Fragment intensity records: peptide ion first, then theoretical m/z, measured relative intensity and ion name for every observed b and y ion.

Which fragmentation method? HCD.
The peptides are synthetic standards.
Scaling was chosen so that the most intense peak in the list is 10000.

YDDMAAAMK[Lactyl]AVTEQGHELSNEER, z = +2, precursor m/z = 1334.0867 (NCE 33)
{175.1190, 2325} (y1)
{279.0975, 1182} (b2)
{304.1616, 2001} (y2)
{394.1245, 7441} (b3)
{433.2041, 1006} (y3)
{525.1650, 657} (b4)
{547.2471, 1670} (y4)
{596.2021, 1930} (b5)
{634.2791, 3696} (y5)
{667.2392, 2246} (b6)
{738.2763, 2661} (b7)
{747.3632, 4014} (y6)
{799.8739, 696} (y14²⁺)
{869.3168, 974} (b8)
{876.4058, 3301} (y7)
{899.9319, 544} (y15²⁺)
{965.4521, 809} (y16²⁺)
{1013.4647, 2700} (y8)
{1036.4893, 520} (y18²⁺)
{1069.4329, 907} (b9)
{1070.4861, 5674} (y9)
{1140.4700, 336} (b10)
{1182.5095, 787} (b21²⁺)
{1198.5447, 3755} (y10)
{1327.5873, 3596} (y11)
{1428.6350, 10000} (y12)
{1527.7034, 5264} (y13)
{1598.7405, 7632} (y14)
{1798.8566, 3025} (y15)
{1929.8971, 2233} (y16)

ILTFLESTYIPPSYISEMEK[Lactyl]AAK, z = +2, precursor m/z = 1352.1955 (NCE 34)
{147.1128, 584} (y1)
{227.1754, 833} (b2)
{289.1870, 760} (y3)
{328.2231, 816} (b3)
{475.2915, 2064} (b4)
{489.3031, 850} (y4)
{588.3755, 630} (b5)
{717.4182, 719} (b6)
{749.3862, 1317} (y6)
{761.8765, 439} (y13²⁺)
{878.4288, 533} (y7)
{965.4608, 1721} (y8)
{1078.5449, 635} (y9)
{1425.6930, 804} (y12)
{1522.7457, 10000} (y13)
{1635.8298, 923} (y14)

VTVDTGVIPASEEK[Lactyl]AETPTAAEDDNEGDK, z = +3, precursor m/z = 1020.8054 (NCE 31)
{147.1128, 1056} (y1)
{201.1234, 1558} (b2)
{262.1397, 728} (y2)
{300.1918, 239} (b3)
{319.1612, 1649} (y3)
{415.2187, 1053} (b4)
{516.2664, 869} (b5)
{562.2467, 1967} (y5)
{573.2878, 1835} (b6)
{631.2626, 5532} (y12²⁺)
{672.3563, 3625} (b7)
{677.2737, 1542} (y6)
{681.7864, 2715} (y13²⁺)
{781.8263, 64} (y15²⁺)
{785.4404, 7197} (b8)
{792.3006, 2024} (y7)
{882.4931, 302} (b9)
{900.4491, 32} (b17²⁺)
{921.3432, 2307} (y8)
{948.9755, 223} (b18²⁺)
{953.5302, 180} (b10)
{992.3803, 4653} (y9)
{1040.5623, 57} (b11)
{1054.4429, 292} (y19²⁺)
{1063.4175, 1724} (y10)
{1070.5364, 85} (b21²⁺)
{1089.9614, 154} (y20²⁺)
{1138.4879, 3147} (y21²⁺)
{1164.4651, 1232} (y11)
{1195.0299, 756} (y22²⁺)
{1261.5178, 10000} (y12)
{1298.6475, 663} (b13)
{1323.5986, 102} (y25²⁺)
{1362.5656, 3118} (y13)
{1457.6516, 51} (b28²⁺)
{1491.6082, 992} (y14)
{1498.7635, 43} (b14)
{1562.6453, 1262} (y15)
{1569.8007, 135} (b15)
{1762.7614, 229} (y16)
{1799.8909, 35} (b17)

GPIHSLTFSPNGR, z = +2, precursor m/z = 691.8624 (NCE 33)
{155.0815, 2817} (b2)
{175.1190, 2817} (y1)
{268.1656, 354} (b3)
{405.2245, 1110} (b4)
{443.2361, 1398} (y4)
{492.2565, 1205} (b5)
{530.2681, 1727} (y5)
{558.2833, 3113} (y10²⁺)
{605.3406, 693} (b6)
{677.3365, 2062} (y6)
{706.3882, 333} (b7)
{778.3842, 4565} (y7)
{891.4683, 4224} (y8)
{978.5003, 10000} (y9)
{1115.5592, 3364} (y10)
{1228.6433, 780} (y11)

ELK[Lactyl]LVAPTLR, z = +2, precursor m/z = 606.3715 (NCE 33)
{175.1190, 3364} (y1)
{243.1339, 460} (b2)
{279.1739, 1381} (y5²⁺)
{288.2030, 553} (y2)
{328.2049, 1783} (b5²⁺)
{389.2507, 621} (y3)
{557.3406, 10000} (y5)
{656.4090, 1497} (y6)
{769.4930, 1130} (y7)

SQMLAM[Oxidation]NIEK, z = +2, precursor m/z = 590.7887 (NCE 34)
{147.1128, 3799} (y1)
{216.0979, 10000} (b2)
{276.1554, 2058} (y2)
{347.1384, 2419} (b3)
{389.2395, 400} (y3)
{483.2434, 315} (y8²⁺)
{503.2824, 949} (y4)
{531.2595, 261} (b5)
{650.3178, 1047} (y5)
{721.3549, 3958} (y6)
{834.4390, 3625} (y7)
{965.4794, 4631} (y8)

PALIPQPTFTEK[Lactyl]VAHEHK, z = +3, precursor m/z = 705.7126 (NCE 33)
{147.1128, 1544} (y1)
{169.0972, 7026} (b2)
{282.1812, 10000} (b3)
{284.1717, 1103} (y2)
{395.2653, 1189} (b4)
{413.2143, 316} (y3)
{492.3181, 250} (b5)
{550.2732, 1007} (y4)
{620.3766, 310} (b6)
{621.3104, 1533} (y5)
{649.3304, 457} (y10²⁺)
{699.8542, 349} (y11²⁺)
{720.3787, 730} (y6)
{748.3806, 6162} (y12²⁺)
{860.9363, 3188} (y14²⁺)
{917.4783, 295} (y15²⁺)
{920.4948, 1071} (y7)
{1049.5375, 772} (y8)
{1150.5851, 1597} (y9)
{1297.6536, 878} (y10)
{1398.7012, 522} (y11)
{1495.7540, 5483} (y12)